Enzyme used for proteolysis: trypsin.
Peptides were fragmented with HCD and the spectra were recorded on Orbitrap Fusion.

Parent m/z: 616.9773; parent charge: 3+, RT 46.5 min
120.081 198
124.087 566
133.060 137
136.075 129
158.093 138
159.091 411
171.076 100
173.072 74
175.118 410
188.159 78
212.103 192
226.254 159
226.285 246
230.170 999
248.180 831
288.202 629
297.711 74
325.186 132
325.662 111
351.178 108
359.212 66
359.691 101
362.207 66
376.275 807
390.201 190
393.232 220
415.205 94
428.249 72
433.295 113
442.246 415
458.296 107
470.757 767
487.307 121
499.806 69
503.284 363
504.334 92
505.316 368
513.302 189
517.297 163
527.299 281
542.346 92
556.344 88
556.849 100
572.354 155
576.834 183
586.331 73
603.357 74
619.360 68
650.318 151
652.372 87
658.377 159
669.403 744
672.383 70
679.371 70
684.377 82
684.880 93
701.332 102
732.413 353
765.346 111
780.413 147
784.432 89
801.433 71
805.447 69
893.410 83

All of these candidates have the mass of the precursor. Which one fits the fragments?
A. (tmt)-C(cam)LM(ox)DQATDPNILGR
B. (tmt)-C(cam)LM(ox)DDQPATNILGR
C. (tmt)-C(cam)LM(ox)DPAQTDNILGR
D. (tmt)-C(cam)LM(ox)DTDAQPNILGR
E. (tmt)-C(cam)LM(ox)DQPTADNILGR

A, that is, (tmt)-C(cam)LM(ox)DQATDPNILGR. The counts of b and y ions that match are 9 for A, 6 for B, 6 for C, 7 for D and 7 for E.

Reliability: 0.99
Peak annotations:
* 230.17 = cleaved tag
* 669.40 = y6
* 175.12 = y1
* 503.28 = b2
* 390.20 = b1
* 572.35 = y5
* 650.32 = b3
* 158.09 = y1-NH3
* 765.35 = b4
* 784.43 = y7
* 652.37 = y6-NH3
* 893.41 = b5
* 362.21 = a1